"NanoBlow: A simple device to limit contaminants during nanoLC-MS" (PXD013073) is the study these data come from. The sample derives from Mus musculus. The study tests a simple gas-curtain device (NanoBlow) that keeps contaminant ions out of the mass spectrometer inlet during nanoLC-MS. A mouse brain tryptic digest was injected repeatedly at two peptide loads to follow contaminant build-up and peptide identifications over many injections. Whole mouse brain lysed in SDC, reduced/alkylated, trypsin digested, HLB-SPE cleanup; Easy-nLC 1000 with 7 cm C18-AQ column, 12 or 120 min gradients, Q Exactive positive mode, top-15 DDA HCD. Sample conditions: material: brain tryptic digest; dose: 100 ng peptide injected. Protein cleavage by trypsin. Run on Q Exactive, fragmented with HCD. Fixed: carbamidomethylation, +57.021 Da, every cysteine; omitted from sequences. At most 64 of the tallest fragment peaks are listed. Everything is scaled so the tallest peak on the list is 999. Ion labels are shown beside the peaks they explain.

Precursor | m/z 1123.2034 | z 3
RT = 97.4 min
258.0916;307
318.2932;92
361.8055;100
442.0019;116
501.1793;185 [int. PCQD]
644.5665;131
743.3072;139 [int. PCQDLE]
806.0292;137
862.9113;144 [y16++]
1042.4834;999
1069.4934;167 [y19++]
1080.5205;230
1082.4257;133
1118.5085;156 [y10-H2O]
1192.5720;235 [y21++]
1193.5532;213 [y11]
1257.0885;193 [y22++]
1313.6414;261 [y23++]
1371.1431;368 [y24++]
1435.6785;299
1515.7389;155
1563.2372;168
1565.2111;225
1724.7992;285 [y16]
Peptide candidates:
#1 AGLPCQDLEFVQ(+0.98)FHPTGIYGAGCLITEGCR (about even, 55%)
#2 another sequence or form (about even, 45%)
Neutral mass: 3366.588 Da